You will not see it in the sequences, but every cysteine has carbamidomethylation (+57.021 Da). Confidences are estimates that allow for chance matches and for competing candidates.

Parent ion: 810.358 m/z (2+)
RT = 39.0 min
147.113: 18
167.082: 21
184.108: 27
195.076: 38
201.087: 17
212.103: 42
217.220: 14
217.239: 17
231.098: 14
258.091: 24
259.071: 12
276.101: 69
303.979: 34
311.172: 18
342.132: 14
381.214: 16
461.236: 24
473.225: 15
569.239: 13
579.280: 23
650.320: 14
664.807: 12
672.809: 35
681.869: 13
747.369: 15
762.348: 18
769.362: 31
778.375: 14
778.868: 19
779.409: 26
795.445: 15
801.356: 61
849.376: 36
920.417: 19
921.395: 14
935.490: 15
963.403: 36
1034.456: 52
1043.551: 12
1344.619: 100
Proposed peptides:
1. QM[Oxidation]PNVNASWDGEGAK | very strong
Modifications: oxidation on M2 | Elemental formula: C67H102N20O25S | Theoretical neutral mass: 1618.7046 Da | Share of listed intensity explained: 53% | From protein: Pyruvate dehydrogenase protein X component (PDHX, P22439) | Protein's organism: Bos taurus | Observed mass: 1618.701 Da | Order taken from the database: Q1-M2, P3-V5, W9-D10, G11-A14
Peaks accounted for: y13 = 1344.62, b2 = 276.10, precursor-H2O^2 = 801.36, y10 = 1034.46, b2-CH4SO = 212.10, y8 = 849.38, y13^2 = 672.81, y5 = 461.24, b2-H2O = 258.09, y9 = 920.42, PNV internal = 311.17, y1 = 147.11, y7 = 762.35, b5-NH3 = 569.24, b2-NH3 = 259.07

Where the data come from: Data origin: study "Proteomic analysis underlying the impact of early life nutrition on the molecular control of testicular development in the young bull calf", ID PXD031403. Biological source: Bos taurus. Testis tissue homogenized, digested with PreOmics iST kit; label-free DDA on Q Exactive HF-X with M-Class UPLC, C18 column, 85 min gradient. Conditions of this sample: material: testes parenchyma. Protein cleavage by trypsin. The fragmentation method was HCD.